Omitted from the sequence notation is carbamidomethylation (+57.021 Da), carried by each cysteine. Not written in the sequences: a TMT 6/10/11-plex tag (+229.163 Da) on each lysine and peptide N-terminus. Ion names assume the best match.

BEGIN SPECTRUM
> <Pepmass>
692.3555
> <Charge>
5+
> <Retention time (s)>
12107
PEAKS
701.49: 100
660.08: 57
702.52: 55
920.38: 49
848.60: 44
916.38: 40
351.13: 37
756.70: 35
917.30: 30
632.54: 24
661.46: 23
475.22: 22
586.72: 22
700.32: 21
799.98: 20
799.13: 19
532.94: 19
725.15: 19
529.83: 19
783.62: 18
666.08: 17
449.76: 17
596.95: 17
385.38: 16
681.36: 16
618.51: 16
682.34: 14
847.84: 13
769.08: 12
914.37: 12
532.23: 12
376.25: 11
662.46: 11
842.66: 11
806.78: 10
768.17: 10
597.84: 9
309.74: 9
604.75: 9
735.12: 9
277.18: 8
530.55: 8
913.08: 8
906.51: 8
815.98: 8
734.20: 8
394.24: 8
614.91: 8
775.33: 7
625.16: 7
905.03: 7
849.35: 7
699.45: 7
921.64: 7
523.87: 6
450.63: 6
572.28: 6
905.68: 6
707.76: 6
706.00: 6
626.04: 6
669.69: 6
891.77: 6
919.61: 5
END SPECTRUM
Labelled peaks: 376.25: y1+, 475.22: y2+, 701.49: y4+, 529.83: y5++, 660.08: y7++, 632.54: y12+++, 920.38: y19+++, 572.28: b3+, 700.32: b4+, 916.38: b6+, 806.78: b12-H3PO4++, 702.52: y4+ 13C, 917.30: b6+ 13C
Candidate sequences: {"NIDQSEFEGFS(ph)FVNSEFLKPEVK": "low, 55%", "NIDQSEFEGFSFVNS(ph)EFLKPEVK": "low, 40%"}
Source protein: Isoform Beta-II of Protein kinase C beta type (Prkcb, P68404-2)
Position in protein: 650-672

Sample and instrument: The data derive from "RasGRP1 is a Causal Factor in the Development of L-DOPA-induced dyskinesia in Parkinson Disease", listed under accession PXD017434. Sample: Mus musculus. Conditions of this sample: material: striatum; treatment: L-DOPA; extract: phosphopeptide enrichment (Fe-NTA). Peptides were produced with trypsin as the protease. Which instrument and fragmentation? Orbitrap Fusion and CID. Fragment tolerance: 0.5 m/z.